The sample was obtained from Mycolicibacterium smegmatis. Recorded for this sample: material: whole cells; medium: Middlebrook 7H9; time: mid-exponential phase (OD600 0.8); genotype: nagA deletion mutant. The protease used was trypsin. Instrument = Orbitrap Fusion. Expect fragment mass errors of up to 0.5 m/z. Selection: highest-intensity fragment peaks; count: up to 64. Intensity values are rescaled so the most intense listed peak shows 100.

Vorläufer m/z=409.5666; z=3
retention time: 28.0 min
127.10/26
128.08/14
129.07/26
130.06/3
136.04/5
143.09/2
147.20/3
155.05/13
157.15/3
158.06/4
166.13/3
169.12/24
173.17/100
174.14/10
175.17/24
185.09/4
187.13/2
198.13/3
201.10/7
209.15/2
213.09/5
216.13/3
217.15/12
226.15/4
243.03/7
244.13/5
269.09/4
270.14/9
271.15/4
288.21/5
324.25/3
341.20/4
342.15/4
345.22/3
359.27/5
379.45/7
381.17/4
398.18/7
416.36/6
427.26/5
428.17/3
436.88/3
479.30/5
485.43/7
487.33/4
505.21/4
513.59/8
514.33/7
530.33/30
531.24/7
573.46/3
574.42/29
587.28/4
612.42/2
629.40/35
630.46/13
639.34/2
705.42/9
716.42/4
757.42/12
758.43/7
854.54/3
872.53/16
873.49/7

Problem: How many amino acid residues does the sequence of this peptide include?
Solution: A total of 11 residues.

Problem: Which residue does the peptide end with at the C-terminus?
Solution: Arginine (R)

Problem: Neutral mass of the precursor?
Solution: 1225.678 Da, which is the difference m/z − 1.00728 multiplied by 3.

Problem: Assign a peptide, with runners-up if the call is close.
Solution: SIGPDKVNQLR
Confidence: almost certain, 99%

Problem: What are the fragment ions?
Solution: y1-H2O 157.15, a2 173.17, y1 175.17, b2 201.10, y2-H2O 270.14, y2 288.21, y6^2 379.45, y3 416.36, y7^2 436.88, y8^2 485.43, y9^2 513.59, y4 530.33, y4 iso1 531.24, y5 629.40, y5 iso1 630.46, y6 757.42, y6 iso1 758.43, y7-H2O 854.54, y7 872.53, y7 iso1 873.49

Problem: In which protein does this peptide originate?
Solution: Putative aminotransferase MSMEG_6286/MSMEI_6121 (MSMEG_6286, A0R5R7), residues 288 to 298.